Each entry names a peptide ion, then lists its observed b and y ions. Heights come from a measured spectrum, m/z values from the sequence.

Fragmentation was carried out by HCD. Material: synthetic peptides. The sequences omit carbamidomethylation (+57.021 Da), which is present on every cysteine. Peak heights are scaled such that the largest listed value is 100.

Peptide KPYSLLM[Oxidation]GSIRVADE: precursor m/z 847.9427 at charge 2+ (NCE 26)
(148.060,2) (y1)
(226.155,29) (b2)
(263.087,2) (y2)
(389.218,23) (b3)
(433.193,2) (y4)
(476.250,7) (b4)
(589.334,14) (b5)
(631.850,12) (b11++)
(681.384,14) (b12++)
(702.419,22) (b6)
(716.903,23) (b13++)
(735.369,4) (y13++)
(774.416,100) (b14++)
(783.895,60) (y14++)
(789.410,6) (y7)
(846.432,29) (y8)
(849.454,11) (b7)
(993.467,23) (y9)
(1106.551,29) (y10)
(1219.635,10) (y11)
(1306.667,22) (y12)
(1469.730,23) (y13)
(1566.783,17) (y14)

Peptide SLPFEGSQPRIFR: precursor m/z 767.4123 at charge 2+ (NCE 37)
(175.119,22) (y1)
(201.123,10) (b2)
(298.176,2) (b3)
(322.187,6) (y2)
(435.271,6) (y3)
(480.772,36) (y8++)
(545.294,3) (y9++)
(618.828,3) (y10++)
(667.354,100) (y11++)
(688.425,4) (y5)
(723.896,7) (y12++)
(960.537,6) (y8)
(1089.580,3) (y9)
(1099.553,2) (b10)
(1236.648,2) (y10)
(1333.701,7) (y11)
(1359.706,4) (b12)

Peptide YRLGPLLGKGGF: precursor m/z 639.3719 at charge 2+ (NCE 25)
(166.086,14) (y1)
(223.108,2) (y2)
(280.129,7) (y3)
(320.172,13) (b2)
(408.224,15) (y4)
(433.256,5) (b3)
(435.763,1) (b8++)
(465.246,45) (y5)
(490.277,8) (b4)
(499.811,20) (b9++)
(528.322,49) (b10++)
(556.832,59) (b11++)
(557.840,3) (y11++)
(578.330,15) (y6)
(700.414,35) (b6)
(788.466,7) (y8)
(813.498,100) (b7)
(845.488,7) (y9)
(870.520,52) (b8)
(958.572,15) (y10)
(998.615,22) (b9)

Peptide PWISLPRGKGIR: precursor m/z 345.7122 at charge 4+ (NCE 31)
(175.119,24) (y1)
(284.139,9) (b2)
(288.203,2) (y2)
(345.224,100) (y3)
(392.251,33) (y7++)
(397.223,3) (b3)
(448.793,5) (y8++)
(484.255,2) (b4)
(492.309,31) (y9++)
(530.341,3) (y5)
(548.851,14) (y10++)

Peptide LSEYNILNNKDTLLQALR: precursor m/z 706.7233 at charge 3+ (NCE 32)
(175.119,24) (y1)
(201.123,47) (b2)
(244.153,1) (y4++)
(288.203,12) (y2)
(300.695,3) (y5++)
(330.166,17) (b3)
(359.240,33) (y3)
(487.299,60) (y4)
(493.229,4) (b4)
(529.322,10) (y9++)
(586.343,15) (y10++)
(600.383,67) (y5)
(607.272,19) (b5)
(643.365,44) (y11++)
(699.907,87) (y12++)
(713.467,29) (y6)
(720.356,10) (b6)
(756.449,35) (y13++)
(813.470,63) (y14++)
(814.515,63) (y7)
(833.440,2) (b7)
(895.002,73) (y15++)
(929.541,77) (y8)
(959.523,63) (y16++)
(1003.039,100) (y17++)
(1057.636,23) (y9)
(1171.679,23) (y10)
(1189.621,1) (b10)
(1285.722,44) (y11)
(1398.806,34) (y12)
(1405.696,2) (b12)
(1511.890,3) (y13)